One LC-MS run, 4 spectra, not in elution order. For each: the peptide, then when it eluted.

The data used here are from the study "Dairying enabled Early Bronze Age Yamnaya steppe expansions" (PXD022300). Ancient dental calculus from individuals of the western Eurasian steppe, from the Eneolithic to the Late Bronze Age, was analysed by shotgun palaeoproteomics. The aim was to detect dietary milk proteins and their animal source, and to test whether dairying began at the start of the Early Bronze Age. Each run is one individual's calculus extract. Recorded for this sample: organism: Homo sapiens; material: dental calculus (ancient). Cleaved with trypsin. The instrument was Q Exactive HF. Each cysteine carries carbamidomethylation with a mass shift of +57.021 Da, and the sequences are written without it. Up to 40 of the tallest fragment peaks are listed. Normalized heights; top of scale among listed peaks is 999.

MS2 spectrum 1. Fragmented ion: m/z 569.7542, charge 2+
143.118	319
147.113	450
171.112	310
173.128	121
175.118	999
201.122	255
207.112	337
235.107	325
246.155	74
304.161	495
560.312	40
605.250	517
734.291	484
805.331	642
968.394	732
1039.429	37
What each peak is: 175.118 [y1], 304.161 [y2], 605.250 [y5], 734.291 [y6], 805.331 [y7], 968.394 [y8], 1039.429 [y9], 171.112 [b2], 143.118 [a2], 207.112 [AY-28 internal], 235.107 [AY internal]
Candidate sequences:
#1 VAYAEGEDER (99%)
tR = 14.3 min

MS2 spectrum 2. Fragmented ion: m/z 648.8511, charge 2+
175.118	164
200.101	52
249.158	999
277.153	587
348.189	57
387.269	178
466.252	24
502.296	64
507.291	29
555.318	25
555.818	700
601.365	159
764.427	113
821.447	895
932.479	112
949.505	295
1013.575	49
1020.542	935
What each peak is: 175.118 [y1], 387.269 [y3], 502.296 [y4], 601.365 [y5], 764.427 [y6], 821.447 [y7], 949.505 [y8], 1020.542 [y9], 277.153 [b2], 348.189 [b3], 932.479 [y8-17], 466.252 [y8-18^2], 249.158 [a2], 200.101 [AQ internal]
Candidate sequences:
#1 YLAQGYVDLVR (99%)
tR = 51.1 min

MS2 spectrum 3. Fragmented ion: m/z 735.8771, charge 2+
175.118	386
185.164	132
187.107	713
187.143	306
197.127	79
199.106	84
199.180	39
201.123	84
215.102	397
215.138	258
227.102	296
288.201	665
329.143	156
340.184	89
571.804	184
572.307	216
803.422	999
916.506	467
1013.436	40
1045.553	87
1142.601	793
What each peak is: 175.118 [y1], 288.201 [y2], 803.422 [y7], 916.506 [y8], 1045.553 [y9], 1142.601 [y10], 571.804 [y10^2], 215.102 [b2], 329.143 [b3], 187.107 [a2], 187.143 [TI-28 internal], 197.127 [TI-18 internal], 199.106 [PE-28 internal], 215.138 [TI internal], 227.102 [PE internal], 340.184 [PEI internal], 572.307 [y10^2 iso1]
Candidate sequences:
#1 DVNPEIGTIEDLR (99%)
tR = 50.5 min

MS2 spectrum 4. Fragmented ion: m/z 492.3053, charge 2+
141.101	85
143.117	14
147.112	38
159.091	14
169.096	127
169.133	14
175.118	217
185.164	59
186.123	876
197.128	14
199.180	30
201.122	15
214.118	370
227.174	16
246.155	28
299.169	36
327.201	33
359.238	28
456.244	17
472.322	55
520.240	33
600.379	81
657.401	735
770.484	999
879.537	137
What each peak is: 175.118 [y1], 246.155 [y2], 359.238 [y3], 472.322 [y4], 600.379 [y5], 657.401 [y6], 770.484 [y7], 214.118 [b2], 327.201 [b3], 186.123 [a2], 199.180 [IL-28 internal], 227.174 [IL internal], 299.169 [IGQ internal]
Candidate sequences:
#1 NVIGQILAR (99%)
tR = 50.2 min